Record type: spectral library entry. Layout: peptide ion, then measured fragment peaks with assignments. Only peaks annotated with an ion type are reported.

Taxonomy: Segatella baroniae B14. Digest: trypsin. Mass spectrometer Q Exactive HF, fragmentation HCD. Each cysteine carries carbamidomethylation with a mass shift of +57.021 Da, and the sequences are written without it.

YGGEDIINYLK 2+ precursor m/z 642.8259
102.055	2	imm. E
115.050	2	internal GG
129.102	6	y1-H2O
130.086	5	y1-NH3
136.076	100	imm. Y
147.113	10	y1
159.077	3	internal GE-CO
187.071	6	internal GE
193.097	10	a2
201.123	3	internal DI-CO
221.092	20	b2
228.134	5	internal IN
229.118	2	internal DI
244.092	4	internal GGE
260.196	8	y2
278.113	14	b3
302.098	5	internal GED
341.218	2	internal IIN
359.119	5	internal GGED
379.160	4	a4
391.197	8	internal INY
407.151	2	b4
415.182	2	internal GEDI
423.260	8	y3
456.245	2	internal DIIN
504.174	3	b5-H2O
504.279	3	internal IINY
520.276	3	y4-NH3
522.182	4	b5
537.303	19	y4
607.274	3	a6
635.265	2	b6
650.387	20	y5
763.473	9	y6
862.390	3	b8
878.498	16	y7
1007.546	4	y8
1064.560	13	y9
1103.571	2	y10-H2O
1121.583	26	y10
Assignment confidence: very high

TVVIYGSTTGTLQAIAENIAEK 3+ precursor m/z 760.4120
173.129	75	a2
185.129	7	internal AI
185.165	10	internal VI-CO
201.124	75	b2
213.160	7	internal VI
242.150	13	internal LQ
244.092	7	internal EN
258.146	7	y2-H2O
276.158	7	y2
299.174	6	internal NIA
300.191	69	b3
315.130	14	internal AEN
347.194	26	y3
400.219	7	internal GTLQ
413.277	19	b4
428.215	13	internal IAEN
460.275	10	y4
534.788	8	y10-H2O²⁺
574.321	26	y5
686.344	8	y6-NH3
703.365	43	y6
774.401	100	y7
887.485	84	y8
958.523	75	y9
1069.551	25	y10-NH3
1086.579	44	y10
1199.669	12	y11
1357.727	11	y13
Assignment confidence: very high

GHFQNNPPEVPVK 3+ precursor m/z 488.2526
110.072	12	imm. H
120.081	29	imm. F
129.102	34	y1-H2O
130.086	25	y1-NH3
147.113	41	y1
167.094	12	a2
169.134	16	internal VP-CO
195.088	57	b2
197.128	15	internal VP
227.102	17	internal PE
246.181	14	y2
276.134	12	internal FQ
314.161	7	a3
324.153	20	internal PPE
326.171	15	internal PEV
334.702	11	y6²⁺
341.140	10	b6-NH3²⁺
342.156	42	b3
343.234	98	y3
383.229	42	y7²⁺
390.174	7	internal FQN
423.224	54	internal PPEV
442.302	28	y4
470.218	25	b4
504.223	10	internal FQNN
553.333	7	y5-H2O
556.262	7	a5
567.233	8	b5-NH3
571.346	10	y5
584.258	34	b5
619.348	9	internal PPEVPV
668.398	100	y6
681.274	28	b6-NH3
698.301	31	b6
765.451	58	y7
Assignment confidence: very high

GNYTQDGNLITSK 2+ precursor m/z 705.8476
101.071	4	imm. Q
129.102	13	y1-H2O
130.086	7	y1-NH3
136.076	100	imm. Y
144.077	3	a2
147.113	17	y1
155.045	13	b2-NH3
172.072	51	b2
216.134	4	y2-H2O
230.114	6	internal TQ
234.145	26	y2
237.123	13	internal YT-CO
247.108	4	internal YT-H2O
265.118	13	internal YT
285.156	5	internal GNL
287.099	6	internal DGN
307.140	6	a3
317.124	3	b3-H2O
317.181	3	y3-H2O
318.108	10	b3-NH3
335.136	20	b3
335.192	70	y3
345.141	3	internal TQD
400.184	9	internal DGNL
418.172	9	b4-H2O
419.155	13	b4-NH3
436.183	10	b4
448.277	26	y4
479.254	6	y9-H2O²⁺
561.361	10	y5
675.405	4	y6
732.425	30	y7
847.452	42	y8
946.395	3	b9-NH3
957.500	6	y9-H2O
958.487	24	y9-NH3
975.512	25	y9
1058.540	4	y10-H2O
1076.558	37	y10
1239.619	5	y11
Assignment confidence: very high

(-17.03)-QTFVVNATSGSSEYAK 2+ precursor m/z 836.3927
120.081	52	imm. F
129.102	6	y1-H2O
130.086	6	y1-NH3
136.076	4	imm. Y
147.113	9	y1
186.087	3	internal NA
201.123	3	y2-NH3
214.118	6	internal VN
218.149	9	y2
219.149	17	internal FV-CO
247.144	3	internal FV
249.123	4	internal TF
285.155	6	internal VNA
313.186	4	internal VVN
332.159	6	a3
342.144	34	b3-H2O
360.154	40	b3
381.212	17	y3
431.228	90	a4
459.223	100	b4
510.256	7	y4
530.298	6	a5
558.292	22	b5
597.287	14	y5
672.334	3	b6
684.319	9	y6
741.340	29	y7
743.371	30	b7
810.360	3	y8-H2O
828.372	44	y8
911.412	5	y9-H2O
929.420	58	y9
982.445	5	y10-H2O
1000.456	40	y10
1096.490	10	y11-H2O
1097.478	17	y11-NH3
1114.499	98	y11
1195.557	6	y12-H2O
1196.543	13	y12-NH3
1213.567	48	y12
Assignment confidence: very high